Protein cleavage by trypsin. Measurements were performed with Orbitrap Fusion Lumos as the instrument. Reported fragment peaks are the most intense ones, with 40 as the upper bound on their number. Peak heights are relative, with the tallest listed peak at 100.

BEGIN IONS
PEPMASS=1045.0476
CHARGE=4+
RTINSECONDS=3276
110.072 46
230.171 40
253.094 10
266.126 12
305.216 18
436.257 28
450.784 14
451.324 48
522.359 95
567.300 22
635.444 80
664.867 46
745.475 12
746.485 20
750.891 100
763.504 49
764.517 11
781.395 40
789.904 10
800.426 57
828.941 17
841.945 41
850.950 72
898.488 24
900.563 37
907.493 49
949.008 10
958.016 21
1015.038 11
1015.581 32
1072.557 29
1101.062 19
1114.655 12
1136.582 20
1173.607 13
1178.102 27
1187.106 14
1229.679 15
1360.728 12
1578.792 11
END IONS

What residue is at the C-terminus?
Lysine, written K.

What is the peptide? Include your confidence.
(+304.21)-MMVDK(+304.21)DGDVTITNDGATILSMMDVDHQIAK(+304.21)
Estimated confidence: confident

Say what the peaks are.
110.072: imm(H), 253.094: internal-DH, 266.126: internal-HQ, 305.216: tag ion, 436.257: b1, 450.784: y5^2, 451.324: y1, 522.359: y2, 567.300: b2, 635.444: y3, 664.867: b6^2, 750.891: b8^2, 763.504: y4, 781.395: b4, 789.904: y11^2, 800.426: b9^2, 841.945: b10-H2O^2, 850.950: b10^2, 898.488: b11-H2O^2, 900.563: y5, 907.493: b11^2, 949.008: b12-H2O^2, 958.016: b12^2, 1015.038: b13^2, 1015.581: y6, 1072.557: b14^2, 1101.062: b15^2, 1114.655: y7, 1136.582: b16^2, 1173.607: y19-H2O^2, 1178.102: b17-H2O^2, 1187.106: b17^2, 1229.679: y8, 1360.728: y9, 1578.792: y11